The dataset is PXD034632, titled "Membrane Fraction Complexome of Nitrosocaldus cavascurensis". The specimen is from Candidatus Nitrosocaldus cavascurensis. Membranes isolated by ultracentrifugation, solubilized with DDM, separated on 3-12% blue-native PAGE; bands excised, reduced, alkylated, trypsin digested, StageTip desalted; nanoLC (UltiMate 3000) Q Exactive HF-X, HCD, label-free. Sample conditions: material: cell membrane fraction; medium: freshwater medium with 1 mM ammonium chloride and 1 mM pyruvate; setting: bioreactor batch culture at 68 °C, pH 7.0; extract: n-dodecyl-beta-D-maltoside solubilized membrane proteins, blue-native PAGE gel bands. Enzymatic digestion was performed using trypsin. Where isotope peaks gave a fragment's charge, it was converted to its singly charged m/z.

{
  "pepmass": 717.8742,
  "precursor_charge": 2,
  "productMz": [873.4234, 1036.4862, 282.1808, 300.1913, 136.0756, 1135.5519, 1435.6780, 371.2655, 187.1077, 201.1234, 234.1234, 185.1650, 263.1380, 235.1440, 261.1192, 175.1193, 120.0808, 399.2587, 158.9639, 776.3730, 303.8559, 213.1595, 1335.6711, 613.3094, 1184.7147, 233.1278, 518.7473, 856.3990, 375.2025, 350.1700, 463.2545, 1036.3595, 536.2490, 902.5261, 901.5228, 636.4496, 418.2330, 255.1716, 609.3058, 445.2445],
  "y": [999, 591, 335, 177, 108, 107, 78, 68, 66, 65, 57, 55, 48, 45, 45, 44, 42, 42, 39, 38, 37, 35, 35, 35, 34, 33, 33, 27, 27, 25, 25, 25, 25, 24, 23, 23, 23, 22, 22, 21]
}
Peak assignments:
120.08,immonium F
136.08,immonium Y
175.12,y1
185.17,internal-LV-CO
187.11,b2
201.12,internal-SL
213.16,internal-LV
235.14,internal-VY-CO
263.14,internal-VY
282.18,b3-H2O
300.19,b3
371.27,a4
399.26,b4
463.25,internal-SLVY
518.75,y7^2
536.25,internal-PYFQ
613.31,y4
776.37,y5
856.40,y6-NH3
873.42,y6
1036.49,y7
1135.55,y8
1335.67,y10
Possible identities:
#1 VSLVYPYFQYR	0.99
Molecular formula: C71H99N15O17; Share of listed intensity explained: 85%; Source protein: Uncharacterized protein (NCAV_0122, A0A2K5ANV6); Protein positions: 536-546; Measured neutral mass: 1433.734 Da; Order taken from the database: F8-Y10